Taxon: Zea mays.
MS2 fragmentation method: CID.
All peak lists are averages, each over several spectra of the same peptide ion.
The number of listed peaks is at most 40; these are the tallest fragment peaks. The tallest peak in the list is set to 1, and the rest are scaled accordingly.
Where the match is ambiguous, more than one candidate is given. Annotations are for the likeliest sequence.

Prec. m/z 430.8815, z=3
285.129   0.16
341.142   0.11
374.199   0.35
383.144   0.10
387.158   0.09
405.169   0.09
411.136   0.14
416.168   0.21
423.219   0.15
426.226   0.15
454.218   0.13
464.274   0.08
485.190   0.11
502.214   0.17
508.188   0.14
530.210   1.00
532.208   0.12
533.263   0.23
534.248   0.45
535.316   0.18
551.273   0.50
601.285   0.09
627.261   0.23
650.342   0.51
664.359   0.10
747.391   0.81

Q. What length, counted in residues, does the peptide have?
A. It has 10 residues.

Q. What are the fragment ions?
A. {"423.219": "y3+", "551.273": "y4+", "664.359": "y5+", "285.129": "b2+", "416.168": "b3+", "530.210": "b4+", "627.261": "b5+", "533.263": "y4-H2O+", "534.248": "y4-NH3+", "502.214": "a4+", "383.144": "HMN internal", "387.158": "QFE-H2O internal", "405.169": "QFE internal"}

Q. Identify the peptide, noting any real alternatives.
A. FHMNPIQFEK (prob. 99%)

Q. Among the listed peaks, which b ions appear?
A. b2, b3, b4 and b5.

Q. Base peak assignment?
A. m/z 530.210 is assigned as b4+, that is, the first 4 residues (FHMN), charge 1+.

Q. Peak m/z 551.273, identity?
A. Ion y4+ is the peak at m/z 551.273: the last 4 residues (QFEK), charge 1+.

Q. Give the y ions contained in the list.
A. y3, y4 and y5.